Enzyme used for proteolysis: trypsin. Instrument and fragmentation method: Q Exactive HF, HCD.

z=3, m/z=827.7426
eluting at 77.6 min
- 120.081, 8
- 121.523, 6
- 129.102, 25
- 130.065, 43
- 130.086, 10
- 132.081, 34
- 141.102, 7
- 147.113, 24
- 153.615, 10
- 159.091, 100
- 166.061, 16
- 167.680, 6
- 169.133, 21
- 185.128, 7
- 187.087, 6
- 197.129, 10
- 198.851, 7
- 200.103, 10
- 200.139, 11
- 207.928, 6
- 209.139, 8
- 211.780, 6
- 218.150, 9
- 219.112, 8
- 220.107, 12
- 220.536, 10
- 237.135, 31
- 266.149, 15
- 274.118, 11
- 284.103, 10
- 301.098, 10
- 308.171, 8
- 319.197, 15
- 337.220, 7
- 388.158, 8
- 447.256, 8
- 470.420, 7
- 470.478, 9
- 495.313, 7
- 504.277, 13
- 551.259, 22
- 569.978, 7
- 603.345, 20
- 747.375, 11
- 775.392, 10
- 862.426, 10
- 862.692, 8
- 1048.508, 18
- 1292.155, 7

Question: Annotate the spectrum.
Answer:
147.113	y_1 +K
218.150	y_2 +A
319.197	y_3 +T
447.256	y_4 +Q
504.277	y_5 +G
603.345	y_6 +V
775.392	y_8 +GD
862.426	y_9 +S
1048.508	y_10 +W
237.135	b_2 +VH
308.171	b_3 +A
551.259	b_6 +DGA
747.375	b_8 +PV
129.102	y_1-H2O
130.086	y_1-NH3
200.139	y_2-H2O
209.139	a_2
169.133	int. PV-CO
197.129	int. PV
274.118	int. SW
388.158	int. SWN
159.091	immonium W

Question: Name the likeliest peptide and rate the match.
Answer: VHADGAPVSVSWNLWSGDVGQTAK - confident

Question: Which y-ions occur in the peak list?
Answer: y1, y2, y3, y4, y5, y6, y8, y9 and y10.

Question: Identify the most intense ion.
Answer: The annotation at m/z 159.091 is immonium W, which stands for the immonium ion of tryptophan.

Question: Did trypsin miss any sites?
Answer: Zero missed sites.

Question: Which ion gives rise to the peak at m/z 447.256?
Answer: Ion y_4 is the peak at m/z 447.256: the last 4 residues (QTAK), charge 1+.